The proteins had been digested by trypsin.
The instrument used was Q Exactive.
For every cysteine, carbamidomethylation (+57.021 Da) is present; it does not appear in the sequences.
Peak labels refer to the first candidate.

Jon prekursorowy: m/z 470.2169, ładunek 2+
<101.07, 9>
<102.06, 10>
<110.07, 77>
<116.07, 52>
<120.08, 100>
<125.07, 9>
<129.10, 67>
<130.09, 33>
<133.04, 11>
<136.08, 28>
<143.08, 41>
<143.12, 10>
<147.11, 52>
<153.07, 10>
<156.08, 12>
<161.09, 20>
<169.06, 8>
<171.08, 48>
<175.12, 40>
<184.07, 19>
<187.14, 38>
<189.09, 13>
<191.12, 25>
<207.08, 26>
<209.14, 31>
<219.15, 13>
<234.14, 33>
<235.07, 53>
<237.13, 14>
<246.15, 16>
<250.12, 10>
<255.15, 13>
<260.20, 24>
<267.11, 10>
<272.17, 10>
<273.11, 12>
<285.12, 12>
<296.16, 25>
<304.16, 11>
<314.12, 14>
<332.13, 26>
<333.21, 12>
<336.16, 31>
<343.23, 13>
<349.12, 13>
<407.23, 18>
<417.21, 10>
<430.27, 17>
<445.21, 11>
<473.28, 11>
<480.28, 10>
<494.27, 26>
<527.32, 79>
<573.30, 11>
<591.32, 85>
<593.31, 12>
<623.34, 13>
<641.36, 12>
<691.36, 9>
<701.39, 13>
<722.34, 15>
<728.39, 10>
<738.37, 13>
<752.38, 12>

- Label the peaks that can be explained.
  147.11: y1 +K
260.20: y2 +I
407.23: y3 +M[Oxidation]
494.27: y4 +S
591.32: y5 +P
296.16: y5++
235.07: b2 +M[Oxidation]S
349.12: b3 +N
129.10: y1-H2O
130.09: y1-NH3
343.23: y3-CH4SO
430.27: y4-CH4SO
527.32: y5-CH4SO
573.30: y5-H2O
641.36: y6-CH4SO
171.08: b2-CH4SO
285.12: b3-CH4SO
207.08: a2
314.12: internal-PSM[Oxidation]-H2O
332.13: internal-PSM[Oxidation]
445.21: internal-PSM[Oxidation]I

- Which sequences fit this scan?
  M[Oxidation]SNPSM[Oxidation]IK
Certainty: 0.99

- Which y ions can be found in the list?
  y1, y2, y3, y4 and y5.